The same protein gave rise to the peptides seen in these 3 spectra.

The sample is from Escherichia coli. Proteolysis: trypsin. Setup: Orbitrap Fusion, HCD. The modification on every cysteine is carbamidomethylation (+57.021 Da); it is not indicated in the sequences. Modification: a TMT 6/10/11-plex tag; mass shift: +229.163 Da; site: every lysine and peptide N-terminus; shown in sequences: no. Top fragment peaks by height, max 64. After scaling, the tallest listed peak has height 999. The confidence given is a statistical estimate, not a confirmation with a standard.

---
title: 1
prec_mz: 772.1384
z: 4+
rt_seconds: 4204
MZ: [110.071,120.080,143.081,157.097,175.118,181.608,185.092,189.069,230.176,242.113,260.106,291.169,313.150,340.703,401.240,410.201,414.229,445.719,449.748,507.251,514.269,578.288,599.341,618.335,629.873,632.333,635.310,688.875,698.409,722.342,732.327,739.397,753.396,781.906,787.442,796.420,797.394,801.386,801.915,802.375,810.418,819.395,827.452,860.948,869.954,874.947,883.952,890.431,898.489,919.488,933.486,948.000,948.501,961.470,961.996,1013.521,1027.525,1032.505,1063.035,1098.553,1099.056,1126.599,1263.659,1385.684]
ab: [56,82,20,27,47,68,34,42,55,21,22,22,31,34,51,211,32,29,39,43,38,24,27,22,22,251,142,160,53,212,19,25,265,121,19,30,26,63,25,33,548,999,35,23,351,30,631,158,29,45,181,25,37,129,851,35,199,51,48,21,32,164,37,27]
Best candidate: GNPTVEAEVHLEGGFVGMAAAPSGASTGSR
Certainty: very high
Close rivals: none in contention
Explained peaks: immonium H (110.071) | immonium F (120.080) | int(AA) (143.081) | int(VG) (157.097) | y1+ (175.118) | int(PS) (185.092) | int(GM) (189.069) | int(PSG) (242.113) | int(GMA) (260.106) | int(NPT) (313.150) | b2+ (401.240) | y9++ (410.201) | y10++ (445.719) | y5+ (507.251) | y6+ (578.288) | b4+ (599.341) | b10++ (632.333) | y7+ (635.310) | b11++ (688.875) | b5+ (698.409) | y8+ (722.342) | b12++ (753.396) | b13++ (781.906) | y9-H2O+ (801.386) | b14-NH3++ (801.915) | y9-NH3+ (802.375) | b14++ (810.418) | y9+ (819.395) | b6+ (827.452) | b15-H2O++ (874.947) | b15++ (883.952) | y10+ (890.431) | b7+ (898.489) | b16++ (933.486) | y11+ (961.470) | b17++ (961.996) | b8+ (1027.525) | y12+ (1032.505) | b19++ (1063.035) | b20++ (1098.553) | b20++ 13C (1099.056) | b9+ (1126.599) | b10+ (1263.659)

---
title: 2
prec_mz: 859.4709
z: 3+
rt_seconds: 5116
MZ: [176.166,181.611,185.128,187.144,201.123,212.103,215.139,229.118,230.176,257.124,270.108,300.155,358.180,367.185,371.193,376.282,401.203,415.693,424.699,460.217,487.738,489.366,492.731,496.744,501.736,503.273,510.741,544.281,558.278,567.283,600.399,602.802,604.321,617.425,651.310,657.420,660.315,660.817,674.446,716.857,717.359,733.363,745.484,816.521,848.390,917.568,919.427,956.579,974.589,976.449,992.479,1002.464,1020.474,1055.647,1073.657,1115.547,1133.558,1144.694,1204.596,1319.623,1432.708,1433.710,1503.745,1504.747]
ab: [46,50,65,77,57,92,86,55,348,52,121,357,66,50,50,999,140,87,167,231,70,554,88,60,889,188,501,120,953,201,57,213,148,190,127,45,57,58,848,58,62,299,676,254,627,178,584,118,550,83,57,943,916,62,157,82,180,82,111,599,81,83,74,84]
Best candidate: SGETEDATIADLAVGTAAGQIK
Certainty: very high
Close rivals: none in contention
Explained peaks: int(IA) (185.128) | int(TI-CO) (187.144) | int(DL-CO) (201.123) | int(TI) (215.139) | int(DL) (229.118) | int(AGQ) (257.124) | int(IAD) (300.155) | int(ADLA) (371.193) | y1+ (376.282) | int(DATI) (401.203) | y2+ (489.366) | b3+ (503.273) | y3-NH3+ (600.399) | b4+ (604.321) | y3+ (617.425) | y4-NH3+ (657.420) | y4+ (674.446) | b5+ (733.363) | y5+ (745.484) | y6+ (816.521) | b6+ (848.390) | y7+ (917.568) | b7+ (919.427) | y8-H2O+ (956.579) | y8+ (974.589) | a8+ (992.479) | b8-H2O+ (1002.464) | b8+ (1020.474) | y9-H2O+ (1055.647) | y9+ (1073.657) | b9-H2O+ (1115.547) | b9+ (1133.558) | y10+ (1144.694) | b10+ (1204.596) | b11+ (1319.623) | b12+ (1432.708) | b12+ 13C (1433.710) | b13+ (1503.745) | b13+ 13C (1504.747)

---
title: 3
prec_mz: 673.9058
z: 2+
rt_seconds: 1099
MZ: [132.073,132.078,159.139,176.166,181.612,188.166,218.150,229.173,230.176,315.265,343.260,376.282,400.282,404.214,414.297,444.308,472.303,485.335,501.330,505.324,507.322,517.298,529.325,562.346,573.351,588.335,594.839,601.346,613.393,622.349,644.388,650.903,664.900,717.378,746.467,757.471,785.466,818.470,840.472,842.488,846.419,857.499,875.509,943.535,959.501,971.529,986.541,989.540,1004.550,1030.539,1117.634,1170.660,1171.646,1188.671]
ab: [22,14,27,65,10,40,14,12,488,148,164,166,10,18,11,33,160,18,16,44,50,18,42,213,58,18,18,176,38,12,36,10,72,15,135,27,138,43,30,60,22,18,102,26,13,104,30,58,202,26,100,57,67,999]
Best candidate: IEEALGEK
Certainty: high
Close rivals: none in contention
Explained peaks: a1+ (315.265) | b1+ (343.260) | y1+ (376.282) | a2+ (444.308) | b2+ (472.303) | y2+ (505.324) | y3+ (562.346) | a3+ (573.351) | b3+ (601.346) | prec-H2O++ (664.900) | y5+ (746.467) | a5+ (757.471) | b5+ (785.466) | b6+ (842.488) | y6-H2O+ (857.499) | y6+ (875.509) | a7+ (943.535) | b7+ (971.529) | y7-H2O+ (986.541) | y7+ (1004.550)

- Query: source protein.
  Enolase (eno, P0A6Q1).

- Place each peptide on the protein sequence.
  GNPTVEAEVHLEGGFVGMAAAPSGASTGSR (17-46), SGETEDATIADLAVGTAAGQIK (372-393), IEEALGEK (412-419).

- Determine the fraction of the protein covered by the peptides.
  They cover 60 of 432 residues (14%).